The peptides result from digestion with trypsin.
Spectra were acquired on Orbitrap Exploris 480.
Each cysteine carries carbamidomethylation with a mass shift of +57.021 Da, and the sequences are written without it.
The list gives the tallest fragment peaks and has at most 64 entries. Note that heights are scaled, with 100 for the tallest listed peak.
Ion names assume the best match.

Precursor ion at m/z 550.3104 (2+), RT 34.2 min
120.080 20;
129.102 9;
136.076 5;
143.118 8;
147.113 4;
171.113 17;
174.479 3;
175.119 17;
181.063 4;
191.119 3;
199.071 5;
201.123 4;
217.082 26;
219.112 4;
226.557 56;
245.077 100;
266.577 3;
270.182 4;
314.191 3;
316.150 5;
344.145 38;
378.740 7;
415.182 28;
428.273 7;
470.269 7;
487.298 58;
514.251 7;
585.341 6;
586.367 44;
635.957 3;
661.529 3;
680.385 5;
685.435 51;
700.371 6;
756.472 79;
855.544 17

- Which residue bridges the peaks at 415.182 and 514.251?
  Between the peaks lies a gap of 99.069, matching valine (V), for which the residue mass is 99.068.

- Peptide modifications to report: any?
  No modification to report.

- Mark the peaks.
  y1 at 175.119, y4 at 487.298, y5 at 586.367, y6 at 685.435, y7 at 756.472, y7 2+ at 378.740, y8 at 855.544, y8 2+ at 428.273, b2 at 245.077, b3 at 344.145, b4 at 415.182, b5 at 514.251, y4-NH3 at 470.269, a2 at 217.082, a3 at 316.150, internal VA-CO at 143.118, internal VA at 171.113, internal VAV at 270.182

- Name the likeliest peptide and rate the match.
  DEVAVVPSKR
ID confidence: 99%
Lower-ranked matches: n/a

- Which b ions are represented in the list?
  b2, b3, b4 and b5.